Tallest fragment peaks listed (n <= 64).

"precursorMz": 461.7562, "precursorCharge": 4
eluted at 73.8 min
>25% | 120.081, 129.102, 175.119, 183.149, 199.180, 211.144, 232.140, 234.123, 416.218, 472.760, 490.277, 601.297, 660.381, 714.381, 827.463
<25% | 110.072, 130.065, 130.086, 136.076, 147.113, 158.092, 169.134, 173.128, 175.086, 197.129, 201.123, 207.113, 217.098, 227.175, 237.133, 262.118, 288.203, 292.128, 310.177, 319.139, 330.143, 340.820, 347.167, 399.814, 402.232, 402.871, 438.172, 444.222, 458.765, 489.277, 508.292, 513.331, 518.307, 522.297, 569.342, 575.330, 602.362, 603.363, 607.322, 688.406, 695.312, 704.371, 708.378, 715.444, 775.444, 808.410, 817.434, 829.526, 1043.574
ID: VHLMVHNLVPPFLDGR
Confidence: very strong
Elemental formula: C85H134N24O20S | Mass error: +1.6 ppm | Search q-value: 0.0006 | Source protein: Pre-mRNA-splicing factor ATP-dependent RNA helicase PRP16 (DHX38, Q92620) | Precursor neutral mass: 1842.996 Da | Stretches of unproven order: V1-H2, L3-N7, F12-L13
Fragment matches: H immonium = 110.072; F immonium = 120.081; y1-NH3 = 158.092; y1 = 175.119; y2 = 232.140; b2 = 237.133; y3-NH3 = 330.143; y3 = 347.167; b7²⁺ = 416.218; b8²⁺ = 472.760; b9²⁺ = 522.297; y5 = 607.322; y6 = 704.371; b9 = 1043.574

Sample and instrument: The sample was sourced from Homo sapiens. Experimental condition: strain: VCaP; material: prostate cancer cell line. enzyme=trypsin. Mass spectrometer Q Exactive Plus, fragmentation HCD.